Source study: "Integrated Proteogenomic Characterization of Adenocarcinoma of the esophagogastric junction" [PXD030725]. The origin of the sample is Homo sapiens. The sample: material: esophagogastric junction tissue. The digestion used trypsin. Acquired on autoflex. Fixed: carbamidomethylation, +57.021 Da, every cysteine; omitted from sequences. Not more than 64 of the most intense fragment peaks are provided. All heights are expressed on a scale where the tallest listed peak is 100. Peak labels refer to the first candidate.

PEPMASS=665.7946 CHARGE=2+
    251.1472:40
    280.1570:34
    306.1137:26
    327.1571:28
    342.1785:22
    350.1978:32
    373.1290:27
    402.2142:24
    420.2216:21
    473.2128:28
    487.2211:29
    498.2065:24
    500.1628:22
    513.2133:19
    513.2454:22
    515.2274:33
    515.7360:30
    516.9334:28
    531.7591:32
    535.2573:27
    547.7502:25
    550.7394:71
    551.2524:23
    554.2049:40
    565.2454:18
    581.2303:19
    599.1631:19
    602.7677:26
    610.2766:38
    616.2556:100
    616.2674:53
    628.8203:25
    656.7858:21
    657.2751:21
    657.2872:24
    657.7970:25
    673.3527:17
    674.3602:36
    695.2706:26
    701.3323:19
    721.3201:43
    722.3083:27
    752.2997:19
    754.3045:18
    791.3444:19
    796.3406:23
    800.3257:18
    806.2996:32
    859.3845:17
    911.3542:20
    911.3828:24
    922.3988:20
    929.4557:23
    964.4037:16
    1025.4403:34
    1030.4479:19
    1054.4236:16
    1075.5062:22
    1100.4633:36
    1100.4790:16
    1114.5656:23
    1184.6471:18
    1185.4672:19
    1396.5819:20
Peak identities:
- y4-18, 402.2142
- y4, 420.2216
- b5, 473.2128
- y10^2, 515.2274
- y5, 535.2573
- y11^2, 550.7394
- b6, 610.2766
- y12^2, 616.2674
- prec-18^2, 656.7858
- prec-17^2, 657.2872
- y7, 721.3201
- b8, 796.3406
- b9, 911.3542
- b10-18, 964.4037
- y11, 1100.4790
Top hit: VMAGNHGEDAAMK, 0.99
Modifications: none
Molecular formula: C53H87N17O19S2
Precursor error: -4.4 ppm
Intensity explained: 26%
Bonds covered: 7 of 12
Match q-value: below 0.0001
Protein: Late secretory pathway protein AVL9 homolog (AVL9, Q8NBF6)
Protein positions: 280-292
Taxon: Homo sapiens
Stretches of unproven order: G4-N5, G7-E8, A10-K13